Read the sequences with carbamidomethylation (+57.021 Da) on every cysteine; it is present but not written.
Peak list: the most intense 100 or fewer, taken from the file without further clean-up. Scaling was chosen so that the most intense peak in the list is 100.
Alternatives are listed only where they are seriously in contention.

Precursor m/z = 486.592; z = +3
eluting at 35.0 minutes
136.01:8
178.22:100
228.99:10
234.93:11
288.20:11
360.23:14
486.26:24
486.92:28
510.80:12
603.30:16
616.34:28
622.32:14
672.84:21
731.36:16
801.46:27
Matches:
* LTGNK[GG]VQQYHR 0.90
Formula: C62H100N22O19
Share of listed intensity explained: 20%
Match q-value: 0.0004
Taxon: Homo sapiens
Neutral mass: 1456.754 Da
Annotated peaks: 603.30: y(4), 731.36: y(5) +Q, 622.32: y(9)^2, 672.84: y(10)^2 +T

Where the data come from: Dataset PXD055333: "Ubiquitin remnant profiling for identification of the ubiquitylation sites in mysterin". The analysed material came from Homo sapiens. Enzyme used for proteolysis: trypsin. Data were collected with HCD fragmentation on Orbitrap Fusion Lumos.